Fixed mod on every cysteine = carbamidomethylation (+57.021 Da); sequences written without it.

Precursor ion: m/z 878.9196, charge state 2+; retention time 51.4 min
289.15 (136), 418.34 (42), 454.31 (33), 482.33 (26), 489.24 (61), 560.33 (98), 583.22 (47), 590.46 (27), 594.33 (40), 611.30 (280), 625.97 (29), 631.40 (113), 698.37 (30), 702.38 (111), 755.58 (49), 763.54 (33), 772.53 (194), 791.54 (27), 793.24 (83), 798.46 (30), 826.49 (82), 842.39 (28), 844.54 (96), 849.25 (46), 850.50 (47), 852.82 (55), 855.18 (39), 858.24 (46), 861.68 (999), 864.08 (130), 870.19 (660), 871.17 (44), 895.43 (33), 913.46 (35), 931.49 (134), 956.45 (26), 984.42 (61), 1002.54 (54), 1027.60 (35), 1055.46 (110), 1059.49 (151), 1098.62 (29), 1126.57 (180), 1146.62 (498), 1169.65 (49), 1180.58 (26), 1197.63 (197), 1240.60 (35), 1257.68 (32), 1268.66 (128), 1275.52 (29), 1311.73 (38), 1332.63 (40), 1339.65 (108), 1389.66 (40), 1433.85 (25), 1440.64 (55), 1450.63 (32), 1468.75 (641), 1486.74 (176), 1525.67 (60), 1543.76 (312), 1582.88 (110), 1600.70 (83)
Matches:
* GRGPGGESGASAAAAAAEGGR (confidence 0.99)
Mods: none | Chemical formula: C68H113N27O28 | Calculated monoisotopic mass: 1755.8248 Da | Mass error: -0.1 ppm | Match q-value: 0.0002 | Observed mass: 1755.825 Da | Order not fixed by the main ion series: none
Annotation: y3 +GGR = 289.15 | y4 +E = 418.34 | y5 +A = 489.24 | y6 +A = 560.33 | y7 +A = 631.40 | y8 +A = 702.38 | y10 +AA = 844.54 | y11 +S = 931.49 | y12 +A = 1002.54 | y13 +G = 1059.49 | y14 +S = 1146.62 | y15 +E = 1275.52 | y16 +G = 1332.63 | y17 +G = 1389.66 | y18 +P = 1486.74 | y19 +G = 1543.76 | y19++ = 772.53 | y20++ +R = 850.50 | b6 = 482.33 | b7 +E = 611.30 | b8 +S = 698.37 | b12 = 984.42 | b13 +A = 1055.46 | b14 +A = 1126.57 | b15 +A = 1197.63 | b16 +A = 1268.66 | b17 +A = 1339.65 | b18 +E = 1468.75 | b20 +GG = 1582.88 | y15-H2O = 1257.68 | b7-NH3 = 594.33 | b11-H2O = 895.43 | b15-NH3 = 1180.58 | b18-H2O = 1450.63 | a6 = 454.31 | a10 = 798.46 | a12 = 956.45 | a13 = 1027.60 | a14 = 1098.62 | a15 = 1169.65 | a16 = 1240.60 | a17 = 1311.73 | a18 = 1440.64 | b10 or y10-H2O = 826.49 | prec-H2O++ = 870.19

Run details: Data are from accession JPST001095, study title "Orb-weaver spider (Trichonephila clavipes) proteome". The biological source of the sample is Trichonephila clavipes. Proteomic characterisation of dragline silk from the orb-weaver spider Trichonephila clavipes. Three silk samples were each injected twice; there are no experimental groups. The sample: material: dragline silk. The digest was prepared with trypsin. Mass spectrometer used: LTQ Orbitrap. Low-resolution MS/MS; allow 0.5 m/z on fragment masses.